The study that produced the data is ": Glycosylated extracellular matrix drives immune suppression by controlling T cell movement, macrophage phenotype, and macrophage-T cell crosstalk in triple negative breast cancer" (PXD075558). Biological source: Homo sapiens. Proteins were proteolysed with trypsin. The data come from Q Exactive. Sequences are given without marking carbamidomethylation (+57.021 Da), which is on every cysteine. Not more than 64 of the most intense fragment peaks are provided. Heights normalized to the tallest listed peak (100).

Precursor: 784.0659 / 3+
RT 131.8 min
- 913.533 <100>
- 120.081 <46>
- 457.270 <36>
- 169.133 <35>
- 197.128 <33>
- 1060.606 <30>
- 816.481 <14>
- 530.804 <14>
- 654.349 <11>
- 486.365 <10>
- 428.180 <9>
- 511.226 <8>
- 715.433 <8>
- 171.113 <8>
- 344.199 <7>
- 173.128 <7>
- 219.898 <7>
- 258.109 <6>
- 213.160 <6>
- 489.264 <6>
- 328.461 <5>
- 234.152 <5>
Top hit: TSSIEECSSLPVFPTNDLLLK, 90%
Modifications: only the fixed ones
Formula: C103H168N24O36S
Error: -0.6 ppm
Explained intensity: 87%
Backbone bonds with an ion: 5 of 20
From protein: Zinc finger protein 292 (ZNF292, O60281)
Protein positions: 1558-1578
Species: Homo sapiens
Neutral mass: 2349.176 Da
Residues whose order the peaks leave open: T1-V12, N16-D17, L18-K21
Explained peaks:
- 913.533 <100> y8
- 120.081 <46> immonium F
- 457.270 <36> y8^2
- 169.133 <35> int(PV-CO)
- 197.128 <33> int(PV)
- 1060.606 <30> y9
- 816.481 <14> y7
- 530.804 <14> y9^2
- 654.349 <11> int(PTNDLL)
- 486.365 <10> y4
- 428.180 <9> int(PTND)
- 511.226 <8> unassigned
- 715.433 <8> y6
- 171.113 <8> unassigned
- 344.199 <7> int(PVF)
- 173.128 <7> unassigned
- 219.898 <7> unassigned
- 258.109 <6> b3-H2O
- 213.160 <6> unassigned
- 489.264 <6> unassigned
- 328.461 <5> unassigned
- 234.152 <5> unassigned